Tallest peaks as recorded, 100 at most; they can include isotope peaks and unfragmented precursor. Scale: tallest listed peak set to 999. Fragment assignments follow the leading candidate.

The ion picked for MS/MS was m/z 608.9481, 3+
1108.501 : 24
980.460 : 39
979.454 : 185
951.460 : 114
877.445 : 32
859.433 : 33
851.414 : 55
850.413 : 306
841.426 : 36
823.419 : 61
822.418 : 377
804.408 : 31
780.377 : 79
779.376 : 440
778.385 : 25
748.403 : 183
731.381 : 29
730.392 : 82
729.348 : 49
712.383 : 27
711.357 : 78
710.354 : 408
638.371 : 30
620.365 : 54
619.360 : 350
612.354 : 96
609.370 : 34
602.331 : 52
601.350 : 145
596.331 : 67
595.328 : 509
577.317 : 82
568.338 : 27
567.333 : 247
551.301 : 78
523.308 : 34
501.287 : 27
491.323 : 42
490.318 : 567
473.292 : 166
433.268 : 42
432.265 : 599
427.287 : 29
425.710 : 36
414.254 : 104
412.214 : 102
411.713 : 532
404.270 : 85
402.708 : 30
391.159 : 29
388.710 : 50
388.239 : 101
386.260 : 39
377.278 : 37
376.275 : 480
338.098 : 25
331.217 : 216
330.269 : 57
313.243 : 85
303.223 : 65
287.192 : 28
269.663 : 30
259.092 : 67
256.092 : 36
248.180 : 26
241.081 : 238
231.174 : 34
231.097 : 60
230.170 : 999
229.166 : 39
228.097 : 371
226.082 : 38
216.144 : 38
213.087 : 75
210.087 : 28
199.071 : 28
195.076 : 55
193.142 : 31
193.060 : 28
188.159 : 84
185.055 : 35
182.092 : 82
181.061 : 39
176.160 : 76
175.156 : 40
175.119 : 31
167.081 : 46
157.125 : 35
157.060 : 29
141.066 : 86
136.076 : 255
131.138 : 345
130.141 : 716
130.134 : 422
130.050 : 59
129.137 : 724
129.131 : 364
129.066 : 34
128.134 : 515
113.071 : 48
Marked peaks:
ion	m/z
reporter	128.134
reporter	129.131
reporter	129.137
reporter	130.134
reporter	130.141
reporter	131.138
Y immonium	136.076
intact tag	230.170
internal-EE-CO	231.097
intact tag isotope	231.174
internal-EE-H2O	241.081
internal-EE	259.092
a1+	303.223
b1+	331.217
y1+	376.275
y1+ isotope	377.278
a2+	404.270
b2-H2O+	414.254
b2+	432.265
b2+ isotope	433.268
y2-NH3+	473.292
y2+	490.318
y2+ isotope	491.323
a3+	567.333
a3+ isotope	568.338
b3-H2O+	577.317
b3+	595.328
b3+ isotope	596.331
y3-H2O+	601.350
y3-NH3+	602.331
y3+	619.360
y3+ isotope	620.365
b4+	710.354
b4+ isotope	711.357
y4-H2O+	730.392
y4-NH3+	731.381
y4+	748.403
b5-H3PO4+	779.376
b5-H3PO4+ isotope	780.377
b6-H3PO4+	850.413
b6-H3PO4+ isotope	851.414
y5-H2O+	859.433
y5+	877.445
b7-H3PO4+	979.454
b7-H3PO4+ isotope	980.460
b8-H3PO4+	1108.501
Plausible peptides:
1. [TMT6plex]-TTYDS[Phospho]AEEENK[TMT6plex]: 99%
Elemental formula: C68[13C]8H120N15[15N]2O32P
Calculated monoisotopic mass: 1823.8232 Da
Matched intensity: 74%
Cleavages seen: 9 of 10
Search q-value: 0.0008
Protein match: Claspin (CLSPN, Q9HAW4)
Neutral mass: 1823.822 Da
Stretches of unproven order: S5-A6

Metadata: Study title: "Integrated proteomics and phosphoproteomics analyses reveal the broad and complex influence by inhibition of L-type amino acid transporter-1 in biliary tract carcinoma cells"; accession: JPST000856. This sample is of Homo sapiens origin. Recorded for this sample: strain: KKU-100; material: biliary tract cancer cells; extract: IMAC phosphopeptide enrichment. Proteins were cut into peptides with trypsin. Spectra were acquired on Q Exactive.